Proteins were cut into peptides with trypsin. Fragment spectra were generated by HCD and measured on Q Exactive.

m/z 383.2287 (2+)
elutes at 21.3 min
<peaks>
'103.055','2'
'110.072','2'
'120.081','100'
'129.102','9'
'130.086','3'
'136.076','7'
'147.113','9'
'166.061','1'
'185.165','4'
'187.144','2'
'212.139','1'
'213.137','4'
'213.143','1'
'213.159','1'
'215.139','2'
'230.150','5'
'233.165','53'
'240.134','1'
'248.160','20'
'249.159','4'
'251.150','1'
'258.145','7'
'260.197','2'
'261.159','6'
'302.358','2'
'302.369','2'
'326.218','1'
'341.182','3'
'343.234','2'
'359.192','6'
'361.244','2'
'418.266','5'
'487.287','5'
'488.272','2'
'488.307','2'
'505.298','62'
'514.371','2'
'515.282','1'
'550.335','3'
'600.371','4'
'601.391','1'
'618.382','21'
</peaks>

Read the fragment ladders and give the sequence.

Precursor (2+) at m/z 383.2287: neutral mass 764.443 Da.

y series from the C-terminal end, starting value H2O + H+ (19.018):
y1 147.113: +128.095 = K
y2 248.160: +101.047 = T
y3 361.244: +113.084 = L/I
y4 418.266: +57.022 = G
y5 505.298: +87.032 = S
y6 618.382: +113.084 = L/I
The whole peptide (MH+) lies 147.07 above the last y ion, matching F

The matched peptide is FLSGLTK, calculated mass 764.443 Da. Telling L from I takes more than these masses.

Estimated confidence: 99%
Matched peaks:
m/z 120.081: imm(F)
m/z 129.102: y1-H2O
m/z 130.086: y1-NH3
m/z 147.113: y1
m/z 187.144: int LT-CO
m/z 215.139: int LT
m/z 230.150: y2-H2O
m/z 233.165: a2
m/z 240.134: int LSG-H2O
m/z 248.160: y2
m/z 258.145: int LSG
m/z 261.159: b2
m/z 343.234: y3-H2O
m/z 359.192: int SGLT
m/z 361.244: y3
m/z 418.266: y4
m/z 487.287: y5-H2O
m/z 488.272: y5-NH3
m/z 505.298: y5
m/z 600.371: y6-H2O
m/z 618.382: y6